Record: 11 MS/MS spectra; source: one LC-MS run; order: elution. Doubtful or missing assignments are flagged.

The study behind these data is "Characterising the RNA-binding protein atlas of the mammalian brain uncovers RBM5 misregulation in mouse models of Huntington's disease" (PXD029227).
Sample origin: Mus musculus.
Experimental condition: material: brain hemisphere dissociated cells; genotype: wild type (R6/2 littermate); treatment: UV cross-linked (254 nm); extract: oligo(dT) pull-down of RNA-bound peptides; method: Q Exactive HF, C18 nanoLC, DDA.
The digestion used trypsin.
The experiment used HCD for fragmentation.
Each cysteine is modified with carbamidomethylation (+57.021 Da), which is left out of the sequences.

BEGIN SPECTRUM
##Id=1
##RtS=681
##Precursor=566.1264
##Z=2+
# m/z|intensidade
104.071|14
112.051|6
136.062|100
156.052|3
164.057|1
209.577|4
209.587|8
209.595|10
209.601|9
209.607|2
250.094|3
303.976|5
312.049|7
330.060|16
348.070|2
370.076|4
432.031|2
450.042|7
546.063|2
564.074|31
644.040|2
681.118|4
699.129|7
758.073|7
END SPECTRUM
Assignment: no reliable match

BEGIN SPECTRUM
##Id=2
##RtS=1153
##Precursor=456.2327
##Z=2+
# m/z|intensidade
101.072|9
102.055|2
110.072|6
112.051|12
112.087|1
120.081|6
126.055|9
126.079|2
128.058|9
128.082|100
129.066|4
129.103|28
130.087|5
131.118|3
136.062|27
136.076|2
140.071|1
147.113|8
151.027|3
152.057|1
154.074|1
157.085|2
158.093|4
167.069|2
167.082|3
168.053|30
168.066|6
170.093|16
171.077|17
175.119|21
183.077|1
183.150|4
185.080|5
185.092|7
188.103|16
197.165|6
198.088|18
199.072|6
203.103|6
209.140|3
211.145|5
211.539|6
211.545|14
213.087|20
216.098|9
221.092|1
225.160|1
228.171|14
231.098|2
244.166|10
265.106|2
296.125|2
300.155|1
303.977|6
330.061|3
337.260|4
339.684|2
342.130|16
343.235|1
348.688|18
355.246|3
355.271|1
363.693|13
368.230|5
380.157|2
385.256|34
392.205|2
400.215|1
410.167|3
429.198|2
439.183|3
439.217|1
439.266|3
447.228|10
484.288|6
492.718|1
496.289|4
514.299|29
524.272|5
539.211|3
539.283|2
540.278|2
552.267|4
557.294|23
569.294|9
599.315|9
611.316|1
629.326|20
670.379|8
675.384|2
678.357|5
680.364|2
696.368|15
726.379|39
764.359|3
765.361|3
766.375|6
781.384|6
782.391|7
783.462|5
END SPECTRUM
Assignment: QGPDEPLR
Est. probability: 0.95
Other contenders: -
Ion assignments: y1 = 175.119, y3 = 385.256, y4 = 514.299, y5 = 629.326, y6 = 726.379, y6++ = 363.693, y7++ = 392.205, y3-NH3 = 368.230, y4-H2O = 496.289, y5-H2O = 611.316, y7-NH3 = 766.375, b4-H2O = 380.157, a1 = 101.072, a2 = 158.093, p-H2O++ = 447.228, int PDE = 342.130, int PDEP = 439.183, int PDEPL = 552.267, E immonium = 102.055, R-NH3 immonium = 112.087

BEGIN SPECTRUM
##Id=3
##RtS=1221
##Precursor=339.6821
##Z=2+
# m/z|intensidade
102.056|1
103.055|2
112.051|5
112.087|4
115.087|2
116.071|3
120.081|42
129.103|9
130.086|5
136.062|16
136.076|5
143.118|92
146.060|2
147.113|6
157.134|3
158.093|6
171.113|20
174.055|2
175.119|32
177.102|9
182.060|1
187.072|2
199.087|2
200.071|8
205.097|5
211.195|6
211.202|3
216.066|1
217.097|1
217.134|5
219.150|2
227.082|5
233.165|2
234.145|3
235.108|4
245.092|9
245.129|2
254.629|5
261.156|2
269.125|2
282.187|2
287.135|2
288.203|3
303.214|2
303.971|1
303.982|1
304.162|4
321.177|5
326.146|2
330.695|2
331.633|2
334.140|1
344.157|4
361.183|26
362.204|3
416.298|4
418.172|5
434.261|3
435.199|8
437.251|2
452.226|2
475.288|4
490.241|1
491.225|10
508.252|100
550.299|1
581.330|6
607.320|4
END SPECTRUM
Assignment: none found

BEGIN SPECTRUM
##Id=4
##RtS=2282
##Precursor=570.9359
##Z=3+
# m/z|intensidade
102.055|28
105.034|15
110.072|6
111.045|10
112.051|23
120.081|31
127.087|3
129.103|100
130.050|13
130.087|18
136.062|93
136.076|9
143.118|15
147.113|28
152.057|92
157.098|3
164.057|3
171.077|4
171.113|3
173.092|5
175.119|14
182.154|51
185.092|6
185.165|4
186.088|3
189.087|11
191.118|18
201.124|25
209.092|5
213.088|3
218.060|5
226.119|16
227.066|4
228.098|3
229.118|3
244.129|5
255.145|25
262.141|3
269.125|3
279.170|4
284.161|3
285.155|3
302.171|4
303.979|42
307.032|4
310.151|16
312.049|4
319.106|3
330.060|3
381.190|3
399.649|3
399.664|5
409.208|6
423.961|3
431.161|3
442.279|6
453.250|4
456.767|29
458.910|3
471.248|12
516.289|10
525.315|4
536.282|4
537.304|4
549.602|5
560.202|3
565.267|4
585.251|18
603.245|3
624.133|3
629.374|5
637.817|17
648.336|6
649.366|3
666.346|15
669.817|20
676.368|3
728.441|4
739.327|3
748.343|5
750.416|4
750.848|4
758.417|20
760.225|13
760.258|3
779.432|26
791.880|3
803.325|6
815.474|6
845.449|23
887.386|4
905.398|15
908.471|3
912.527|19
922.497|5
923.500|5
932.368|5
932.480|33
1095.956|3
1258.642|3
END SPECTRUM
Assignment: none found

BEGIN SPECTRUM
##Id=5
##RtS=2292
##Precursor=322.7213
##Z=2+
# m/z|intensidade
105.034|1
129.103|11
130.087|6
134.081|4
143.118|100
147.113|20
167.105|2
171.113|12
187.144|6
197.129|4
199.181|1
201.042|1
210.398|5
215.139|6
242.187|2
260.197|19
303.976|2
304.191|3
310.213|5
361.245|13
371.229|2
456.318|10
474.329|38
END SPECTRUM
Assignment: none found

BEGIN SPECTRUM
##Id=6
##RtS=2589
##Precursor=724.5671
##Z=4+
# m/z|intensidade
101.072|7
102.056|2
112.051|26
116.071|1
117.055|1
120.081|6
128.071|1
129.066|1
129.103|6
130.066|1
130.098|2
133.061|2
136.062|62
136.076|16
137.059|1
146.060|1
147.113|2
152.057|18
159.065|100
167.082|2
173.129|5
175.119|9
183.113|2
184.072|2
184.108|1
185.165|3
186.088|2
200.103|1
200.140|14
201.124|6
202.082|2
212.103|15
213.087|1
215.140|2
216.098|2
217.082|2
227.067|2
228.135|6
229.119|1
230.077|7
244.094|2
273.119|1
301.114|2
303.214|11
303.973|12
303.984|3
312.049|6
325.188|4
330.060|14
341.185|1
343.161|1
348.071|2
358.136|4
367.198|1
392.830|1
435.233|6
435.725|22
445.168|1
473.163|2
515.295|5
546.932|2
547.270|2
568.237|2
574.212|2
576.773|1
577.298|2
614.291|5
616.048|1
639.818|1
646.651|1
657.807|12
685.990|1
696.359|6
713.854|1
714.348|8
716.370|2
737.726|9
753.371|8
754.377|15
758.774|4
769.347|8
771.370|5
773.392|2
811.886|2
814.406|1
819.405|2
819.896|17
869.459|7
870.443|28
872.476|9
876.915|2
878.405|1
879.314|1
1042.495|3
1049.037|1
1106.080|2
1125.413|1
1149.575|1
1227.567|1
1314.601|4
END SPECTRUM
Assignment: no peptide assigned

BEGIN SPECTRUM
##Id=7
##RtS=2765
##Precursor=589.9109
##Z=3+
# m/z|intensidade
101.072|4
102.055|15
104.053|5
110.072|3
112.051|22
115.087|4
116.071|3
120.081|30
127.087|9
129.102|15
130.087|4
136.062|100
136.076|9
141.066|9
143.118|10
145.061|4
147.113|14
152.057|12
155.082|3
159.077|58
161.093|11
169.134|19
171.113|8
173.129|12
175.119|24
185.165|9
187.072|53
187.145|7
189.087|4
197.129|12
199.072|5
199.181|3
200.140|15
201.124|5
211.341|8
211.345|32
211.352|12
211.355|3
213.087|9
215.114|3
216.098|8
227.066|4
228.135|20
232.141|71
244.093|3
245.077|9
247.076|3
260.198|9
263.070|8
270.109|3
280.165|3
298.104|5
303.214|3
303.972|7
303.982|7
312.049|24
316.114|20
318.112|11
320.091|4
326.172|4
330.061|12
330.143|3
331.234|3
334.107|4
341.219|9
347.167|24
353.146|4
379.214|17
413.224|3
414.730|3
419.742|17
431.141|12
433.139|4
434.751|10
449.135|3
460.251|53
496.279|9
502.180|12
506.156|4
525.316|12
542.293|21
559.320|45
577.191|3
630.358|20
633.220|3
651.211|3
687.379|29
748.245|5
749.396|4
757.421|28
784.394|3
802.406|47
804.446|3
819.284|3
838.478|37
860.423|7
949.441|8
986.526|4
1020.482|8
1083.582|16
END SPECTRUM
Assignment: DAEDAMDAM[Oxidation]DGAVLDGR
Est. probability: 0.99
Other contenders: -
Ion assignments: y1 = 175.119, y2 = 232.141, y3 = 347.167, y4 = 460.251, y5 = 559.320, y5++ = 280.165, y6 = 630.358, y7 = 687.379, y8 = 802.406, y9 = 949.441, y10 = 1020.482, b2 = 187.072, b3 = 316.114, b4 = 431.141, b5 = 502.180, b6 = 633.220, b7 = 748.245, b8 = 819.284, y2-NH3 = 215.114, y3-NH3 = 330.143, y5-NH3 = 542.293, y8-H2O = 784.394, b3-H2O = 298.104, a2 = 159.077, int AV-CO = 143.118, int AV = 171.113, int ED-H2O = 227.066, int GAV = 228.135, int DGA = 244.093, int ED = 245.077, int MD = 247.076, int M[Oxidation]D = 263.070, int DAM = 318.112, int M[Oxidation]DG = 320.091, int DAM[Oxidation] = 334.107, int GAVL = 341.219, int DAMD = 433.139, int DAM[Oxidation]D = 449.135, E immonium = 102.055, M immonium = 104.053

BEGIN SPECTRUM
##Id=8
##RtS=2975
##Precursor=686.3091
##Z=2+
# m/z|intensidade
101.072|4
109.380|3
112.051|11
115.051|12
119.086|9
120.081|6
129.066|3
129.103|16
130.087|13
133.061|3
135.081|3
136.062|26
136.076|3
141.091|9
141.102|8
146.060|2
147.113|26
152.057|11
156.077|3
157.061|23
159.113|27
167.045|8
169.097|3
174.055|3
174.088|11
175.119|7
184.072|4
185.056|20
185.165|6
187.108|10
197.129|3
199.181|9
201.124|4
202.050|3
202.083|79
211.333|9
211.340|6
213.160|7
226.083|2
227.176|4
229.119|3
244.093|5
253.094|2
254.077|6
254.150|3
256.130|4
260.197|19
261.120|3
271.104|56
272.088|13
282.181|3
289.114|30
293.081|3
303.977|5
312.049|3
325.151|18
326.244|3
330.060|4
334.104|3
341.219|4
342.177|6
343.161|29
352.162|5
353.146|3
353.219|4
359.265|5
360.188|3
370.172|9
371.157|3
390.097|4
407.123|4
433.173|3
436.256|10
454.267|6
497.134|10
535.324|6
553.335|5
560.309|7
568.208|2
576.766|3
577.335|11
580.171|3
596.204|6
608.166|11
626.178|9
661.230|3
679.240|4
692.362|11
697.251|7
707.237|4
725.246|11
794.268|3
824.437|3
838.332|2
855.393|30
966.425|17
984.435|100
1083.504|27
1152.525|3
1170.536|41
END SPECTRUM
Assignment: none found

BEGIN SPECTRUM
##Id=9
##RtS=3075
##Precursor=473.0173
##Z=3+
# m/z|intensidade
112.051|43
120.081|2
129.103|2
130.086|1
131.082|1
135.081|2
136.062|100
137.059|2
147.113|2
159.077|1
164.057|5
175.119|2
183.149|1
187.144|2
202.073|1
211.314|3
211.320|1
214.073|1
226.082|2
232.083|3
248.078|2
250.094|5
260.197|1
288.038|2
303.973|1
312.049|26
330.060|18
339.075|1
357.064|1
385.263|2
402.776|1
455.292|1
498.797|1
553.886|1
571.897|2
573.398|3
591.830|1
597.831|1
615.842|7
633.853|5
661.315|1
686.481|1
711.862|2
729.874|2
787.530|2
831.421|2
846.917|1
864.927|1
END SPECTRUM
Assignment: none found

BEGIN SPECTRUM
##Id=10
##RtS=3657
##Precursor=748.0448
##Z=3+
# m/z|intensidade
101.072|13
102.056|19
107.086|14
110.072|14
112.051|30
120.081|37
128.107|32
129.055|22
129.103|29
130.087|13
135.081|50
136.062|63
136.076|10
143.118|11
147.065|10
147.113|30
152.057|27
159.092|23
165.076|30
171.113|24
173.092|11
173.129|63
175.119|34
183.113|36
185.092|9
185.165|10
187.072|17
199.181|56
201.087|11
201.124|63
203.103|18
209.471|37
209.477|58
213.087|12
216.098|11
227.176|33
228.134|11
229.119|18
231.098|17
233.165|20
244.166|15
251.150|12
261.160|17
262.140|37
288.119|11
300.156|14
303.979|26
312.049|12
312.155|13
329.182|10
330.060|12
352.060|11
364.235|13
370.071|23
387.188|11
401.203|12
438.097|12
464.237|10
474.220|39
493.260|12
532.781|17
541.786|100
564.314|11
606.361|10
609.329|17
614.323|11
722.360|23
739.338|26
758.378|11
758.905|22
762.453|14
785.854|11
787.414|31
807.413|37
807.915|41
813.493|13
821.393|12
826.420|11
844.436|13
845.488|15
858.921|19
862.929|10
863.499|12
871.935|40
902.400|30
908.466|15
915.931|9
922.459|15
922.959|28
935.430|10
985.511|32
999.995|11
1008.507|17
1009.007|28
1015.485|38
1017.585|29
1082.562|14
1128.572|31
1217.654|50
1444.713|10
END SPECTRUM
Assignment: unidentified

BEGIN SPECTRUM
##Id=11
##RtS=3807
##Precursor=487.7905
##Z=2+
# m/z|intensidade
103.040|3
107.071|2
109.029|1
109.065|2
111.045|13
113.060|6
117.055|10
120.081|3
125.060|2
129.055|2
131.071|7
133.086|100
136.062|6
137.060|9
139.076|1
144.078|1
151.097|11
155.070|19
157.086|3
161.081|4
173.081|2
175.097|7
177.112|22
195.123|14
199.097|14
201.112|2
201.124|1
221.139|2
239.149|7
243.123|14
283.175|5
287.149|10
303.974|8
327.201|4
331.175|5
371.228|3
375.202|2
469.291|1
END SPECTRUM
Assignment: no reliable match